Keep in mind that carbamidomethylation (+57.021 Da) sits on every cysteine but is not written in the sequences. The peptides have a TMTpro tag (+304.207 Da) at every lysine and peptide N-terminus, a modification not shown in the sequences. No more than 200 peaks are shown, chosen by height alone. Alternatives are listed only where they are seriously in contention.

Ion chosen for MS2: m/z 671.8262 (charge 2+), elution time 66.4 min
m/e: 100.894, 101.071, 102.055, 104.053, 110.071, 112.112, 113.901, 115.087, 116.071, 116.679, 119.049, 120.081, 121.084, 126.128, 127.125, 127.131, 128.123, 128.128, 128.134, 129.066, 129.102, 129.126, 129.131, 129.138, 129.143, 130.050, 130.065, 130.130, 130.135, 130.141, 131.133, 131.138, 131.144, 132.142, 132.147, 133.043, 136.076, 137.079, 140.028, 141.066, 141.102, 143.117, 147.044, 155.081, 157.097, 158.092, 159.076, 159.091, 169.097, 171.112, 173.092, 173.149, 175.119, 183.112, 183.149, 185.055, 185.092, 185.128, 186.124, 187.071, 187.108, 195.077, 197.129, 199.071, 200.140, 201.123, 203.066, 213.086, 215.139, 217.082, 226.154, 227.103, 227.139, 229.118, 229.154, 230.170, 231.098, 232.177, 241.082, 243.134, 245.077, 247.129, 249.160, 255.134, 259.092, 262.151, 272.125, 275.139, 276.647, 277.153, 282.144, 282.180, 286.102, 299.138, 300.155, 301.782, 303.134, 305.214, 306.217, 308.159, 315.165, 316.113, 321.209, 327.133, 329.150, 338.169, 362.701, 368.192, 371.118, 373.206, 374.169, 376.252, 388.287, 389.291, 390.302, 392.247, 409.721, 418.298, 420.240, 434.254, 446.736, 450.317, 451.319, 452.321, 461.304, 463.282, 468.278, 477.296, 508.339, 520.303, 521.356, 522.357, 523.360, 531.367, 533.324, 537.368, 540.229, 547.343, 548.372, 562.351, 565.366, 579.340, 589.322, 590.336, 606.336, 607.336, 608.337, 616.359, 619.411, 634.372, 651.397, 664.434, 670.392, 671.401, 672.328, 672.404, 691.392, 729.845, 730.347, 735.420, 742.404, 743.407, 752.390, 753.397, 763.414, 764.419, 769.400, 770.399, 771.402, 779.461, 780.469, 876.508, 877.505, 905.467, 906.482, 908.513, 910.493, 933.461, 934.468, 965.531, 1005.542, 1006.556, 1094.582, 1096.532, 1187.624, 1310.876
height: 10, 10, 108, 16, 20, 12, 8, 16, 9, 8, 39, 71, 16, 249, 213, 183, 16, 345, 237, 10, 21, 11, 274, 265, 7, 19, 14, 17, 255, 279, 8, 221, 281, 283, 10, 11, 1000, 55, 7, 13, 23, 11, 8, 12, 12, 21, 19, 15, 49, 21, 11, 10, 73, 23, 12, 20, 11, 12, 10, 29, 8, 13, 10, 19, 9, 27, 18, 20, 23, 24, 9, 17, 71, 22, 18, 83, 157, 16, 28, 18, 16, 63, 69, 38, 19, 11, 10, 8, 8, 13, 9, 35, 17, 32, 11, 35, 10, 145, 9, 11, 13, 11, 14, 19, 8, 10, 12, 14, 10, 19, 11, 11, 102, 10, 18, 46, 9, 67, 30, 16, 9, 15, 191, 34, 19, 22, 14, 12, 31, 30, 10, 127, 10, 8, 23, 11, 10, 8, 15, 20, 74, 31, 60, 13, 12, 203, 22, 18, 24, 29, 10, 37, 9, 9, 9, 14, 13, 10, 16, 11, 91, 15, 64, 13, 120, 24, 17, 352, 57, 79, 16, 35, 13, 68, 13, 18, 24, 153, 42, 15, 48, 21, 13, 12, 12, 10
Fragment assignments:
126.13,reporter ion
127.13,reporter ion
127.13,reporter ion
128.12,reporter ion
128.13,reporter ion
128.13,reporter ion
129.13,reporter ion
129.13,reporter ion
129.14,reporter ion
129.14,reporter ion
130.13,reporter ion
130.14,reporter ion
130.14,reporter ion
131.13,reporter ion
131.14,reporter ion
131.14,reporter ion
132.14,reporter ion
132.15,reporter ion
136.08,imm. Y
137.08,imm. Y iso1
229.12,y(2)-18
247.13,y(2)
305.21,whole tag
306.22,whole tag iso1
392.25,b(1)
463.28,b(2)
520.30,b(3)
579.34,a(4)
589.32,b(4)-18
607.34,b(4)
608.34,b(4) iso1
742.40,a(5)
743.41,a(5) iso1
752.39,b(5)-18
753.40,b(5)-18 iso1
770.40,b(5)
771.40,b(5) iso1
905.47,a(6)
933.46,b(6)
934.47,b(6) iso1
1096.53,b(7)
Assignment: SAGSYYYLD, probability 99%
Modifications: only the fixed ones; Chemical formula: C56[13C]7H88N10[15N]2O20; Share of listed intensity explained: 62%; Bond coverage: 7 of 8; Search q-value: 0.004; Protein match: ABC transporter E family member 2 (ABCE2, Q8LPJ4); Observed mass: 1341.638 Da; Residues the ladder does not order: L8-D9

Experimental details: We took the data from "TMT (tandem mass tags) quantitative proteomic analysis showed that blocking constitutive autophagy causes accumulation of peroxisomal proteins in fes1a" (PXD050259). The sample originates from Arabidopsis thaliana. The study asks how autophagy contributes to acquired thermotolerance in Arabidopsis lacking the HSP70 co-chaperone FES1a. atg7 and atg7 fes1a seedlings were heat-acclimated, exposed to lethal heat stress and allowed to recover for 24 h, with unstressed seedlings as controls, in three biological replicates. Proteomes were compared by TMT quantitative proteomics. The sample: material: seedlings; medium: MS solid medium. Cleavage enzyme: trypsin. These are HCD spectra acquired on Q Exactive HF.